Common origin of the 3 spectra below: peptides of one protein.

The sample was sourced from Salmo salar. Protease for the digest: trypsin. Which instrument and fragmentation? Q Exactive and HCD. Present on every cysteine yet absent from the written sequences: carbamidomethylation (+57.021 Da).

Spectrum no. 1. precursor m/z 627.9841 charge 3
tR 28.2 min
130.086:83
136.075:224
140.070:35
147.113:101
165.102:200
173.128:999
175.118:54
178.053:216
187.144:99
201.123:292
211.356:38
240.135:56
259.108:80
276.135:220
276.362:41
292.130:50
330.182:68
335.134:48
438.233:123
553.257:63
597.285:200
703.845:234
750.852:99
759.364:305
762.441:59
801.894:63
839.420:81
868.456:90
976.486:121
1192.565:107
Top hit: SLFQTISEHTKGDYQK
Match probability: 98%
Competing matches: none
Interpreted peaks: y1 147.113, y3 438.233, y4 553.257, y7 839.420, y8 976.486, y10 1192.565, y12 2+ 703.845, b2 201.123, y1-NH3 130.086, y13-NH3 2+ 759.364, b3-H2O 330.182, a2 173.128, FQ internal 276.135, YQ internal 292.130, imm. Y 136.075

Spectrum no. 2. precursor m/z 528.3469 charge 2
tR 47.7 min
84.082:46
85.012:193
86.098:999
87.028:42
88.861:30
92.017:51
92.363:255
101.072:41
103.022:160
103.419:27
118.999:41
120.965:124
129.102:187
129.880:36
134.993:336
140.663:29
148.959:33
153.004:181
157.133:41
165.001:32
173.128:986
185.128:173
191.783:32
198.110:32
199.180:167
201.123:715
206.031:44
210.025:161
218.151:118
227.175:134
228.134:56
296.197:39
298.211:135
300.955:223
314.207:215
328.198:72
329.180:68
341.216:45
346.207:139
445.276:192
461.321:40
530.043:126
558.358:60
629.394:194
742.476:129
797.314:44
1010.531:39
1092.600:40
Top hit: SLLLALVQAK
Match probability: 99%
Competing matches: none
Interpreted peaks: y2 218.151, y3 346.207, y4 445.276, y5 558.358, y6 629.394, y7 742.476, b2 201.123, b3 314.207, y1-H2O 129.102, y3-H2O 328.198, y3-NH3 329.180, b3-H2O 296.197, a2 173.128, LA-CO internal 157.133, LA internal 185.128, LL-CO internal 199.180, LL internal 227.175, VQ internal 228.134, LLA internal 298.211, LVQ internal 341.216, imm. L/I 86.098, imm. Q 101.072

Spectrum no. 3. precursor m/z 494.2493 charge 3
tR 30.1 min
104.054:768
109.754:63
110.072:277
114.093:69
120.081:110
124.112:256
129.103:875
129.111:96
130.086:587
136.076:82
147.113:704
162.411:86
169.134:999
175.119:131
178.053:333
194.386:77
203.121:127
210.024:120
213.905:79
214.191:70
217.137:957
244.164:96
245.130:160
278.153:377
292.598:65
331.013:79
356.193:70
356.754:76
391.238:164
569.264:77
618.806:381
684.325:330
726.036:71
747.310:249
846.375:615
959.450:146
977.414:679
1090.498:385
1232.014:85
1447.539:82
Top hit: IMVSRCEVDLMK
Match probability: 99%
Competing matches: none
Interpreted peaks: y1 147.113, y2 278.153, y3 391.238, y10 2+ 618.806, y11 2+ 684.325, b2 245.130, b9 1090.498, y1-H2O 129.103, y1-NH3 130.086, a2 217.137, imm. M 104.054, imm. R 129.111

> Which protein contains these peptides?
Annexin (LOC106561857, A0ABM3CDB3).

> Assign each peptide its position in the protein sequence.
SLLLALVQAK (202-211), IMVSRCEVDLMK (324-335), SLFQTISEHTKGDYQK (347-362).

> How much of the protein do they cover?
10% of the protein: 38 of 372 residues.